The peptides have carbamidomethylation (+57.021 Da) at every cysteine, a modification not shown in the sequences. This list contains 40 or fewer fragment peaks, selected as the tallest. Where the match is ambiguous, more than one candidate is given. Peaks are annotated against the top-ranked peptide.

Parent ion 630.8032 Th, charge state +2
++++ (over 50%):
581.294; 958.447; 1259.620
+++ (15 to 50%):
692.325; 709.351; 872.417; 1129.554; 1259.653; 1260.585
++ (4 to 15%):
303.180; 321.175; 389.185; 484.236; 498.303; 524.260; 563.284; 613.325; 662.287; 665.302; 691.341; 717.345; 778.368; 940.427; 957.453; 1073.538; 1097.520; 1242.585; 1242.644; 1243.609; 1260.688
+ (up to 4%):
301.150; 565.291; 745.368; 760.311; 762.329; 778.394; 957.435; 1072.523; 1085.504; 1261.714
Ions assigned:
- y3, 321.175
- y4, 484.236
- y5, 581.294
- y6, 709.351
- y7, 872.417
- y9, 1072.523
- y10, 1129.554
- y10++, 565.291
- b4, 389.185
- b8, 940.427
- y5-H2O, 563.284
- y6-H2O, 691.341
- y6-NH3, 692.325
- b6-H2O, 662.287
- precursor, 1260.585
Peptide call: MGLSYQPYSSK
Assignment confidence: very strong, 99%
PTMs: none; Monoisotopic mass: 1259.5856 Da; Precursor mass error: +4.9 ppm; Intensity explained: 46%; Bonds covered: 7 of 10; Species: Chryseobacterium nematophagum; Measured neutral mass: 1259.592 Da; Order not shown by the fragments: L3-S4, S9-K11

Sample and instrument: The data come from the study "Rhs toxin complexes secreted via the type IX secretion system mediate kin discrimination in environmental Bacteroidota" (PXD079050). This one is from Chryseobacterium nematophagum. Conditions of this sample: material: culture supernatant (secreted proteins); time: overnight culture; extract: TCA precipitation. The proteins were cleaved with trypsin. Measured on timsTOF HT.